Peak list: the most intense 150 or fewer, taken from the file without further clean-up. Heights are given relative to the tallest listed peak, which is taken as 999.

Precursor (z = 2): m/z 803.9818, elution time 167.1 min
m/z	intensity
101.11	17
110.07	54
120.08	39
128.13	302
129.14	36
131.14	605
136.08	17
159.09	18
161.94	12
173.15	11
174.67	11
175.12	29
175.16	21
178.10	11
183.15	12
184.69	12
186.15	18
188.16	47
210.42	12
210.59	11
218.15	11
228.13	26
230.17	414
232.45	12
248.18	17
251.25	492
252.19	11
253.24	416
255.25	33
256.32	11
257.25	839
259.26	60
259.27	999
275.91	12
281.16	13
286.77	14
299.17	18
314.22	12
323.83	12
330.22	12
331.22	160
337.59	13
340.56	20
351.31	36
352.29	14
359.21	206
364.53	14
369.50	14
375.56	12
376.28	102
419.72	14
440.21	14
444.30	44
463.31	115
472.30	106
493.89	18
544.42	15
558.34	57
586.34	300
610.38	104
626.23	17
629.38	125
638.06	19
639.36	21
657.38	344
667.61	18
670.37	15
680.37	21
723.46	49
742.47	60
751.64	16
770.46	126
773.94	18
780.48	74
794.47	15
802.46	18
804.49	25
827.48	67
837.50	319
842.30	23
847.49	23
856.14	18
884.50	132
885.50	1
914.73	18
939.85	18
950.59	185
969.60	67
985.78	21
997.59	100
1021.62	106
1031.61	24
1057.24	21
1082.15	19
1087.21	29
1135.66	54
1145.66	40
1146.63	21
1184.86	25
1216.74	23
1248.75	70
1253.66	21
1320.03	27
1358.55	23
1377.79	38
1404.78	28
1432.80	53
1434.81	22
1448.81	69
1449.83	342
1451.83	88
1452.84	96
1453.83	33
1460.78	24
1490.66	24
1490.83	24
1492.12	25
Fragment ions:
* 376.28 = y1
* 463.31 = y2
* 610.38 = y3
* 723.46 = y4
* 780.48 = y5
* 837.50 = y6
* 950.59 = y7
* 1021.62 = y8
* 1135.66 = y9
* 1248.75 = y10
* 359.21 = b1
* 472.30 = b2
* 586.34 = b3
* 657.38 = b4
* 770.46 = b5
* 827.48 = b6
* 884.50 = b7
* 997.59 = b8
* 639.36 = b4-18
* 331.22 = a1
* 444.30 = a2
* 558.34 = a3
* 629.38 = a4
* 742.47 = a5
* 969.60 = a8
* 228.13 = int. IGG
* 299.17 = int. LNA
* 120.08 = imm F
* 230.17 = whole tag
* 128.13 = reporter
* 129.14 = reporter
* 131.14 = reporter
* 885.50 = b7 iso1
Peptide: [TMT6plex]-ELNAIGGLFSK[TMT6plex]
Probability: 0.99
Other possibilities: none found
Molecular formula: C68[13C]8H125N15[15N]2O20
Precursor mass error: -0.3 ppm
Share of listed intensity explained: 48%
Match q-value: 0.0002
Measured neutral mass: 1605.949 Da
Order not fixed by the main ion series: none

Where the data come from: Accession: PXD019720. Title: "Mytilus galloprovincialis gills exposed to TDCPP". The sample was obtained from Mytilus galloprovincialis. Sample details: run type: fraction series; material: gills; mixed conditions: control, solvent control (acetone) and TDCPP 10 µg/L at 7 and 28 days; extract: high pH reversed-phase peptide fraction; fraction: fraction 7. Proteolysis was carried out with trypsin. Measured on LTQ Orbitrap Elite.